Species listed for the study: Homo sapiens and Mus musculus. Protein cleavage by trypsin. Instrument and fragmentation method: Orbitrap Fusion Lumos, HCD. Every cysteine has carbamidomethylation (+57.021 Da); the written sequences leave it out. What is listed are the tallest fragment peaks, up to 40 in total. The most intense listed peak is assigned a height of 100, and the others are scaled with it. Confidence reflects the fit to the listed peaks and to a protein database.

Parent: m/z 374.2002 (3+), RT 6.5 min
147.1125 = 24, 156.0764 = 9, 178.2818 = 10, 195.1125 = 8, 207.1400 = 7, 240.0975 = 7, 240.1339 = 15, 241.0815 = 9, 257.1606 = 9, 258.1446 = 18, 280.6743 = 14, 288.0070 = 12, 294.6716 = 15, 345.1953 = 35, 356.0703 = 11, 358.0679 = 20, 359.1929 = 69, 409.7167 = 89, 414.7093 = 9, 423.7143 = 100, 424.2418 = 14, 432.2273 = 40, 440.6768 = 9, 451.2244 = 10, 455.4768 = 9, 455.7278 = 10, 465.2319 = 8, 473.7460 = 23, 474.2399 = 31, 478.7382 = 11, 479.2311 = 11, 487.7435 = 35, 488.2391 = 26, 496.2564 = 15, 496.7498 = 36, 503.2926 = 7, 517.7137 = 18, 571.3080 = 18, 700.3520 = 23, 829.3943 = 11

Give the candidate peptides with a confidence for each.
RRQFEEQK [firm, 99%]

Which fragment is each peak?
- 147.11: y1
- 257.16: y2-H2O
- 258.14: y2-NH3
- 294.67: b4^2
- 359.19: b5^2
- 414.71: b6-H2O^2
- 423.71: b6^2
- 424.24: b3-NH3
- 478.74: b7-H2O^2
- 479.23: b7-NH3^2
- 487.74: b7^2
- 571.31: b4-NH3
- 700.35: b5-NH3
- 829.39: b6-NH3

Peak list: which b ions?
b4, b5, b6 and b7.

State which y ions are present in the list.
y1.

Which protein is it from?
Synergin gamma (SYNRG, Q9UMZ2, Homo sapiens), residues 140 to 147 (other genes whose proteins hold it: 1).